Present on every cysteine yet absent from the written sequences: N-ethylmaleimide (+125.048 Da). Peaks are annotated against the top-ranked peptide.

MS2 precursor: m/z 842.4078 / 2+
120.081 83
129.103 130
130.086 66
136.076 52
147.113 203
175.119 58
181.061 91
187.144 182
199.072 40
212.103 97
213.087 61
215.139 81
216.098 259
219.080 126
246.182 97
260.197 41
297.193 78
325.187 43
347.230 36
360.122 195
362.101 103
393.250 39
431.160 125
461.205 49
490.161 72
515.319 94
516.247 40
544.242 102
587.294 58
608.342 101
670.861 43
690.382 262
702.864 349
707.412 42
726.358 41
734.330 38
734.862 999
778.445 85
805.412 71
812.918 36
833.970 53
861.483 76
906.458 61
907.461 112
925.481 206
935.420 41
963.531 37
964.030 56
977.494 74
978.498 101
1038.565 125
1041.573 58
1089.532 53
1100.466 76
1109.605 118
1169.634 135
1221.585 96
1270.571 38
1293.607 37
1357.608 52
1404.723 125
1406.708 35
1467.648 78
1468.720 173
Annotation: 147.113 [y1 +K], 246.182 [y2 +V], 393.250 [y3 +F], 608.342 [y5 +NT], 707.412 [y6 +V], 778.445 [y7 +A], 925.481 [y8 +M[Oxidation]], 1038.565 [y9 +I], 1109.605 [y10 +A], 1468.720 [y13 +PDM[Oxidation]], 734.862 [y13(2+)], 216.098 [b2 +SQ], 129.103 [y1-H2O], 130.086 [y1-NH3], 690.382 [y6-NH3], 861.483 [y8-CH4SO], 1404.723 [y13-CH4SO], 702.864 [y13-CH4SO(2+)], 199.072 [b2-NH3], 213.087 [PD internal], 219.080 [M[Oxidation]A internal], 360.122 [PDM[Oxidation] internal], 431.160 [PDM[Oxidation]A internal], 544.242 [PDM[Oxidation]AI internal], 120.081 [imm F]
Candidates, best first:
1. SQPDM[Oxidation]AIM[Oxidation]AVNTFVK [0.99]
Molecular formula: C72H118N18O24S2; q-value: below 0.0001; Source protein: AP complex subunit beta (AP-1-2beta, Q24253); Residues: 79-93; Organism: Drosophila melanogaster; Measured neutral mass: 1682.801 Da; Order not shown by the fragments: S1-Q2, P3-M5, N11-T12

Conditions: The material is from Drosophila melanogaster. The protease used was trypsin. The spectra come from Q Exactive Plus, and fragmentation was by HCD.